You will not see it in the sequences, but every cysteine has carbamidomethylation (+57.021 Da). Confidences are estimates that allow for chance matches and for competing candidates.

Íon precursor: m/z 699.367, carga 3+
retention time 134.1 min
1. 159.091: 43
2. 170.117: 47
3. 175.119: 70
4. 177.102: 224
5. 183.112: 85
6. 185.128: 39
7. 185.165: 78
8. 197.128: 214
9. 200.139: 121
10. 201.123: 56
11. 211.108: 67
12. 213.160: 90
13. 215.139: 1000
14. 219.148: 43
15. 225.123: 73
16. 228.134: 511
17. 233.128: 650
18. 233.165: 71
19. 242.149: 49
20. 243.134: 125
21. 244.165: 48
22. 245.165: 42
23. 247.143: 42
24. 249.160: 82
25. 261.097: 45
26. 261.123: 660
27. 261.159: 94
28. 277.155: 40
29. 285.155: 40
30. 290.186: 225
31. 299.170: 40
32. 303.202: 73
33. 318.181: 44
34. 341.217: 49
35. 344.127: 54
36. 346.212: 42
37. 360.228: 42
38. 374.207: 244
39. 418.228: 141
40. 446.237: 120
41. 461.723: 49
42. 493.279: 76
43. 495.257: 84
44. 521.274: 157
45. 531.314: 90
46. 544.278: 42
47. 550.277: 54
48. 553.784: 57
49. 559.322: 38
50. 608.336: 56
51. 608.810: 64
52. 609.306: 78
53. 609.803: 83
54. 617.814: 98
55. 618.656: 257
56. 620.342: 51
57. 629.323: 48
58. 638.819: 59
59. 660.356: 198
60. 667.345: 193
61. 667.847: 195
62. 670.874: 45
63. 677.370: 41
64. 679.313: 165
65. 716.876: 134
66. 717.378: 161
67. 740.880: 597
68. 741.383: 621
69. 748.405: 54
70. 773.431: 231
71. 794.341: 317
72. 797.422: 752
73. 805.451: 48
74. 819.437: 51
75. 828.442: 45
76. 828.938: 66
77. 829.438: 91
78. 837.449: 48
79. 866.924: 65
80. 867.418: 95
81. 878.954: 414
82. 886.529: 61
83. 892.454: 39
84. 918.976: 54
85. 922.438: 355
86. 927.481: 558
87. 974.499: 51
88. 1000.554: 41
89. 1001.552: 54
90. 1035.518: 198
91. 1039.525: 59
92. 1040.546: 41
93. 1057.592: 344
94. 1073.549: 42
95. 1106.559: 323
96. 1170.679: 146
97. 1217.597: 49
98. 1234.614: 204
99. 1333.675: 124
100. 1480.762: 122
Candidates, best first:
1. EIPYIFVQALKDENFNR [0.99]
Modified residues: none | Matched intensity: 70% | Bonds covered: 13 of 16 | Protein: Uncharacterized protein aq_372 (aq_372, O66695) | Residues: 485-501 | Species: Aquifex aeolicus | Neutral mass: 2095.079 Da
Peak labels: y_1 at 175.119, y_4 at 550.277, y_5 at 679.313, y_6 at 794.341, y_7 at 922.438, y_7++ at 461.723, y_8 at 1035.518, y_9 at 1106.559, y_9++ at 553.784, y_10 at 1234.614, y_10++ at 617.814, y_11 at 1333.675, y_11++ at 667.345, y_12 at 1480.762, y_12++ at 740.880, y_13++ at 797.422, y_14++ at 878.954, y_15++ at 927.481, y_15+++ at 618.656, b_2 at 243.134, y_10-NH3 at 1217.597, y_10-H2O++ at 608.810, y_15-NH3++ at 918.976, b_2-H2O at 225.123, a_2 at 215.139, int(AL) at 185.128, int(VQ-CO) at 200.139, int(FV-CO) at 219.148, int(VQ) at 228.134, int(PY-CO) at 233.128, int(IF-CO) at 233.165, int(FV) at 247.143, int(YI-CO) at 249.160, int(PY) at 261.123, int(IF) at 261.159, int(YI) at 277.155, int(VQA) at 299.170, int(IFV) at 360.228, int(IPY) at 374.207, int(FVQA) at 446.237, int(PYIF) at 521.274, int(PYIFV) at 620.342, int(PYIFVQ) at 748.405, y_10-H2O++ 13C at 609.306, y_10-H2O++ 13C2 at 609.803, y_11++ 13C at 667.847, y_12++ 13C at 741.383

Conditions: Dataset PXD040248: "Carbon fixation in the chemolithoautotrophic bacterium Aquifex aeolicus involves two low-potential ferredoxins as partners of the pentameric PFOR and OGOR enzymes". Species of origin: Aquifex aeolicus. Conditions of this sample: strain: VF5; material: cells; medium: SME mineral medium with H2/CO2 and thiosulfate; time: late exponential phase; extract: soluble fraction. The protease used was trypsin. Instrument: Q Exactive, HCD.